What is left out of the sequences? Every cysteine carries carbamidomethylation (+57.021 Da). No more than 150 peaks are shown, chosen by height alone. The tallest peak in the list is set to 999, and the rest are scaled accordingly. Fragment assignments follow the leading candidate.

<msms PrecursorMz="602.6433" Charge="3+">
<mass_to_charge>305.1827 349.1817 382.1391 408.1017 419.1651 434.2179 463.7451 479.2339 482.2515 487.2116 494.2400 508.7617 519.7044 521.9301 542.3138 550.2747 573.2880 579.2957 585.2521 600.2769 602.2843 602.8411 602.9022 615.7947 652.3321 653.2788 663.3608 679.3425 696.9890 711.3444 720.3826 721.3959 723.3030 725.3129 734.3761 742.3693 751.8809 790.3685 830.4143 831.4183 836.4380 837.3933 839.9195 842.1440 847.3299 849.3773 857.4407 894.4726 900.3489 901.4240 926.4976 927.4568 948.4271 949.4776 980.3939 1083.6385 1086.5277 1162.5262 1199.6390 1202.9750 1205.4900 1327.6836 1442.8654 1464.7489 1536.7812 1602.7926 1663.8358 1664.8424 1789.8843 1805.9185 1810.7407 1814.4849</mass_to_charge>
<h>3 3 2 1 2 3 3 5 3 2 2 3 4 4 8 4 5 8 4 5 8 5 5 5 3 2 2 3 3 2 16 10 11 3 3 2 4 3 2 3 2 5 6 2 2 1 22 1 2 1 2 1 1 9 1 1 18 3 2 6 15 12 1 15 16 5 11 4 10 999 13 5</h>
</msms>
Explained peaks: 305.1827 y3 +TGK, 663.3608 y6 +SGK(hib), 720.3826 y7 +G, 857.4407 y8 +H, 542.3138 y10++ +II, 1327.6836 y12 +ED, 1464.7489 y13 +H, 1663.8358 y15 +QA, 479.2339 b5, 723.3030 b7 +ED, 949.4776 b9 +II, 1086.5277 b10 +H, 615.7947 b12++ +GS, 1602.7926 b15 +GK(hib)T, 830.4143 b16++ +G, 742.3693 b14-H2O++, 1805.9185 parent, 1664.8424 y15 M+1
Top hit: AAQAHEDIIHGSGK(hib)TGK [35%] / another sequence or form [65%]

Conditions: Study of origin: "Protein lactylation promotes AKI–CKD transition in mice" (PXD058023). Source species: Mus musculus. Sample details: material: kidney. Enzyme used for proteolysis: trypsin. Recorded on timsTOF Pro. Fragment peaks have been charge-reduced to 1+ wherever their charge could be determined.